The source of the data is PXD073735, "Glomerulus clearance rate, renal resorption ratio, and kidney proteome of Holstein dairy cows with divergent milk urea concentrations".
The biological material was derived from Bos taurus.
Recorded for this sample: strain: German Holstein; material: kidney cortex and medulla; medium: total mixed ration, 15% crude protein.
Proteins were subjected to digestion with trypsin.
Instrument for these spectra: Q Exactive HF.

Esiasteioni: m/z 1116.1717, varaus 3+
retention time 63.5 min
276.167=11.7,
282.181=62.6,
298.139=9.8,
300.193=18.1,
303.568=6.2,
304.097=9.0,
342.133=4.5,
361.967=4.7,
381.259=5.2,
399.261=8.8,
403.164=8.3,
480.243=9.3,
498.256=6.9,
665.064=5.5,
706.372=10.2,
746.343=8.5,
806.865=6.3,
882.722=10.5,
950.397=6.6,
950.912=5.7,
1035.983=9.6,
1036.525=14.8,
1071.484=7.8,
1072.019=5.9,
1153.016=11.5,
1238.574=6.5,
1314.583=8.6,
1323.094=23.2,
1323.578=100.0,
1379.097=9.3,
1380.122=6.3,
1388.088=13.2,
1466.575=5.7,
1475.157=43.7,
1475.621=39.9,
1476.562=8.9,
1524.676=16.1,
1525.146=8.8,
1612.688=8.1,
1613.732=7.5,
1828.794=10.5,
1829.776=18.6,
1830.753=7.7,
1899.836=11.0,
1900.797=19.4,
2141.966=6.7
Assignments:
276.167 → y2
282.181 → b3-H2O
300.193 → b3
342.133 → int PED
399.261 → b4
403.164 → int VC(pam)E
706.372 → y6
806.865 → y14²⁺
950.397 → y17²⁺
1036.525 → y9
1238.574 → y11
1314.583 → y24-NH3²⁺
1323.094 → y24²⁺
1379.097 → y25-NH3²⁺
1612.688 → y14
1828.794 → y16
1899.836 → y17
Rank 1: VTVVC(pam)EPEDYAAVASEMQDSDSKDTSLETR
Match confidence: 90%
PTMs: propionamide on C5; Formula: C137H220N36O57S2; Calculated monoisotopic mass: 3345.4864 Da; Cleavages seen: 10 of 29; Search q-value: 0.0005; Species: Bos taurus; Precursor neutral mass: 3345.493 Da